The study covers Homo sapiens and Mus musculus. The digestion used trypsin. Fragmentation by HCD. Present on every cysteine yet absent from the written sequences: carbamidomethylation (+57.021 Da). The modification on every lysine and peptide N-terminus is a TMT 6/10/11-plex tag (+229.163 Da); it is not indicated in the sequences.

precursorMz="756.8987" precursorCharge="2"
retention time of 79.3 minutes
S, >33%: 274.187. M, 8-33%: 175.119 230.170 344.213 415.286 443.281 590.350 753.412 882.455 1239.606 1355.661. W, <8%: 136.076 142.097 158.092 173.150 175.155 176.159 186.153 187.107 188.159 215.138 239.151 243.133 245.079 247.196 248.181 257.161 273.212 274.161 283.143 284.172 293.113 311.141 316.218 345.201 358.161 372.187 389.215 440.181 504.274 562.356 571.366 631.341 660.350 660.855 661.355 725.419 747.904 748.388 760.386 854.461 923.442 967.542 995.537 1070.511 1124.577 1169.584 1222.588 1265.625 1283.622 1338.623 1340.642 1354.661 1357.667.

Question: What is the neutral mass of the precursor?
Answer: Taking the proton mass 1.00728 off the m/z and then multiplying by 2 gives 1511.783 Da.

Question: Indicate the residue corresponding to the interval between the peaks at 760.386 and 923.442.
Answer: The gap is 163.056, which matches tyrosine (Y), residue mass 163.063.

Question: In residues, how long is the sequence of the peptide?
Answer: The peptide is 10 residues long.

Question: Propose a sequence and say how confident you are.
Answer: NVFYELEDVR
Reliability: 99%

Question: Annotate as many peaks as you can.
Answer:
- Imm-Y, 136.076
- y1-NH3, 158.092
- y1, 175.119
- int EL-CO, 215.138
- whole tag, 230.170
- int EL, 243.133
- int ED, 245.079
- y2-NH3, 257.161
- y2, 274.187
- int FY-CO, 283.143
- int YE, 293.113
- int FY, 311.141
- a1, 316.218
- b1, 344.213
- int LED, 358.161
- y3-NH3, 372.187
- y3, 389.215
- a2, 415.286
- int FYE, 440.181
- b2, 443.281
- a3, 562.356
- b3, 590.350
- y5, 631.341
- a4, 725.419
- p-NH3^2+, 748.388
- b4, 753.412
- y6, 760.386
- a5, 854.461
- b5, 882.455
- y7, 923.442
- a6, 967.542
- b6, 995.537
- y8, 1070.511
- b7, 1124.577
- y9, 1169.584
- b8-NH3, 1222.588
- b8, 1239.606

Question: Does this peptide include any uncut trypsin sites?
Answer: The peptide contains none.